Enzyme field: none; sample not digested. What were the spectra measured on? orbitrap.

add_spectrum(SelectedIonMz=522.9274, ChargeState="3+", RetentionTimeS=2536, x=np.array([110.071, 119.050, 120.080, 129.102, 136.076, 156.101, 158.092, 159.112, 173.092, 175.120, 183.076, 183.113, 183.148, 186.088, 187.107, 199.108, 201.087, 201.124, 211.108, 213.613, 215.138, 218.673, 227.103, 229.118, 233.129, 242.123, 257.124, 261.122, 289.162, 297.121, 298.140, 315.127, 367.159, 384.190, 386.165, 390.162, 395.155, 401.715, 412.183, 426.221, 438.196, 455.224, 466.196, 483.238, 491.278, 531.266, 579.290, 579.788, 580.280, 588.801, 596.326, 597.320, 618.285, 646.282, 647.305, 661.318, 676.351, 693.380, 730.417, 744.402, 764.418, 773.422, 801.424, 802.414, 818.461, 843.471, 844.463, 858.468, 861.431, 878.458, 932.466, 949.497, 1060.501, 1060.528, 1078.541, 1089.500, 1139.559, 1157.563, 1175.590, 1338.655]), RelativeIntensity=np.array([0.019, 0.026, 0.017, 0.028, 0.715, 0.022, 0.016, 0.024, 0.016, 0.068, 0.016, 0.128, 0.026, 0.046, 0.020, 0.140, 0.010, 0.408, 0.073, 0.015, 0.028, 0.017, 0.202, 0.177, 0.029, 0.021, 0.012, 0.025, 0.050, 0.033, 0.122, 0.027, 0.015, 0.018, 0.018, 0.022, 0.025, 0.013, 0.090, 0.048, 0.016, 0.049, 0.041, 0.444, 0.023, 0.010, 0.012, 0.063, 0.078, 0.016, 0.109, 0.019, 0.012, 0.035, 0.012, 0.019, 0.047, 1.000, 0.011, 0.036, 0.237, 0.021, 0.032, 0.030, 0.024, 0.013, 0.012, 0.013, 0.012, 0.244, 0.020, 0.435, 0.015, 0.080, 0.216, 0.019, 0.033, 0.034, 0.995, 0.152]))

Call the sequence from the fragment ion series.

Charge 3+ and m/z 522.9274 put the neutral mass of the precursor at 1565.760 Da.

y-ion series, C-terminus onward, starting at 19.018 (water plus a proton):
y1 175.120: +156.102 = R
y2 289.162: +114.042 = N
y3 426.221: +137.059 = H
y4 483.238: +57.017 = G
y5 596.326: +113.088 = L/I
y6 693.380: +97.054 = P
y7 764.418: +71.038 = A
y8 878.458: +114.040 = N
y9 949.497: +71.039 = A
y10 1078.541: +129.044 = E
y11 1175.590: +97.049 = P
y12 1338.655: +163.065 = Y
Gap between the last y ion and the whole peptide (MH+): 228.11 = a gap (could be D + L/I, or E + V, or M + P, in either order)

Reading, N- to C-terminus: <gap 228.11>YPEANAPLGHNR (unresolved stretches are given as masses). L = Leu or Ile.

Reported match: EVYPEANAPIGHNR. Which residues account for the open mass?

EV weighs 228.111, for the gap of 228.11.
Whole peptide: calculated 1565.759 Da, measured 1565.760.

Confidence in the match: 0.99
Labelled peaks:
110.07 → immonium H
136.08 → immonium Y
158.09 → y1-NH3
173.09 → int EA-CO
175.12 → y1
183.08 → int EA-H2O
186.09 → int AN
199.11 → int PE-CO
201.09 → int EA
201.12 → a2
211.11 → b2-H2O
213.61 → y3²⁺
227.10 → int PE
229.12 → b2
233.13 → int YP-CO
242.12 → y4²⁺
257.12 → int ANA
261.12 → int YP
289.16 → y2
297.12 → int EAN-H2O
298.14 → int PEA
315.13 → int EAN
386.17 → int EANA
412.18 → int PEAN
426.22 → y3
483.24 → y4
531.27 → y10-NH3²⁺
579.79 → y11-NH3²⁺
596.33 → y5
661.32 → y12-NH3²⁺
676.35 → y6-NH3
693.38 → y6
764.42 → y7
861.43 → y8-NH3
878.46 → y8
932.47 → y9-NH3
949.50 → y9
1060.53 → y10-H2O
1078.54 → y10
1175.59 → y11
1338.66 → y12